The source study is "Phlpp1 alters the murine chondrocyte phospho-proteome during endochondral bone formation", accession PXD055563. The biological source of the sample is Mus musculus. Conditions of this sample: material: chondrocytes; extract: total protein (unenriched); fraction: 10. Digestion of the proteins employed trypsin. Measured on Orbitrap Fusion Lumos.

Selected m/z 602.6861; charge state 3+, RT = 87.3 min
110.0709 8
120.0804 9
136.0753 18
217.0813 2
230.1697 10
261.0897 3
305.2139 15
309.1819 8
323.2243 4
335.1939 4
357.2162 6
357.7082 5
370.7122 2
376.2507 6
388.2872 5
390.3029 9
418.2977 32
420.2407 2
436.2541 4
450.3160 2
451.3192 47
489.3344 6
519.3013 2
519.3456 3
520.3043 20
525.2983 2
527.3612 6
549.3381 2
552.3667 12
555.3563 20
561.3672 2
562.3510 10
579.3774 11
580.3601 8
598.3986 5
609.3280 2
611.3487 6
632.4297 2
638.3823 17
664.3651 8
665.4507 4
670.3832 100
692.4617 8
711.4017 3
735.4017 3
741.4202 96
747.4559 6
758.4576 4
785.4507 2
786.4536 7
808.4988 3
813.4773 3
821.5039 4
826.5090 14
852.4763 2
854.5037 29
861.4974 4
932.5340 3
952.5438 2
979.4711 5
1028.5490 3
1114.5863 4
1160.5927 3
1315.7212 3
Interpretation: [+304.2071]-LHDALMELQK[+304.2071]
Match confidence: 99%
Formula: C68[13C]14H138N16[15N]4O22S; Explained intensity: 64%; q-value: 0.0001; Protein: Utrophin (Utrn, E9Q6R7); Protein's organism: Mus musculus; Precursor neutral mass: 1805.036 Da
Fragment annotation: b3 = 670.3832 | b4 = 741.4202 | y1 = 451.3192 | b1 = 418.2977 | b5 = 854.5037 | b2 = 555.3563 | intact tag = 305.2139 | a5 = 826.5090 | y2 = 579.3774 | y2-NH3 = 562.3510 | a1 = 390.3029 | y3 = 692.4617 | Imm-H = 110.0709 | a2 = 527.3612 | b7 = 1114.5863 | y4 = 821.5039 | internal ME = 261.0897 | y5 = 952.5438 | y2-H2O = 561.3672